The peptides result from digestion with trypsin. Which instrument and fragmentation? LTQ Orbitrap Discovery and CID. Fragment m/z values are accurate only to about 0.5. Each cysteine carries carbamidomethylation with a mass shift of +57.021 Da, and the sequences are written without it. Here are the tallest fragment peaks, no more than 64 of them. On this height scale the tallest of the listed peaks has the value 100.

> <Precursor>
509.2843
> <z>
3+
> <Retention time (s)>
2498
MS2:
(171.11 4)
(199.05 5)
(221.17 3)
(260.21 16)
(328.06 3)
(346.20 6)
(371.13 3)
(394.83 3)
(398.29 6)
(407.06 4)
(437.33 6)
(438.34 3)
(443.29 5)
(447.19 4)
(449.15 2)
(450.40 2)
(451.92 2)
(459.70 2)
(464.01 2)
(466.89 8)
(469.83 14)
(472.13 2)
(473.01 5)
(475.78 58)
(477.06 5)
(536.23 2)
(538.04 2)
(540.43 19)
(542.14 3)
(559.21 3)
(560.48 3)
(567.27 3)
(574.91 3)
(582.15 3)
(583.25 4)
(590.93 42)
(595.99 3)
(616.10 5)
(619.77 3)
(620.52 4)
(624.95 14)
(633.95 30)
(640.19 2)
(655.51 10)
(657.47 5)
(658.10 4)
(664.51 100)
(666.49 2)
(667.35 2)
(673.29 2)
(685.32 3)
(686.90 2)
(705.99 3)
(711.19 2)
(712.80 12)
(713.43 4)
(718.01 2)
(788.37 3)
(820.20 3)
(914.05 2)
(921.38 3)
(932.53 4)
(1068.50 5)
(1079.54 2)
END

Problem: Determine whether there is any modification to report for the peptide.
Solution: No reportable modification.

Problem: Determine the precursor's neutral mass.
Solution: 1524.831 Da, the result of (m/z minus 1.00728) times 3.

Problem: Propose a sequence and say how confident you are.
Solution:
1) TPFTFGSGTKLEIK (0.99)

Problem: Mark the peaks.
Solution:
* 171.11 = a2
* 199.05 = b2
* 260.21 = y2
* 346.20 = b3
* 394.83 = y7^2
* 447.19 = b4
* 466.89 = y9^2
* 469.83 = y13-H2O^3
* 475.78 = y13^3
* 540.43 = y10^2
* 590.93 = y11^2
* 624.95 = b12-H2O^2
* 633.95 = b12^2
* 655.51 = y12-H2O^2
* 664.51 = y12^2
* 712.80 = y13^2
* 788.37 = y7
* 932.53 = y9
* 1079.54 = y10

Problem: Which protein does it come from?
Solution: LC protein (LC, A0A0C6EL31), residues 114 to 127.

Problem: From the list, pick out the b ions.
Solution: b2, b3, b4 and b12.

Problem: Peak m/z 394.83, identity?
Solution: Peak m/z 394.83 -> y7^2: the last 7 residues (GTKLEIK), charge 2+.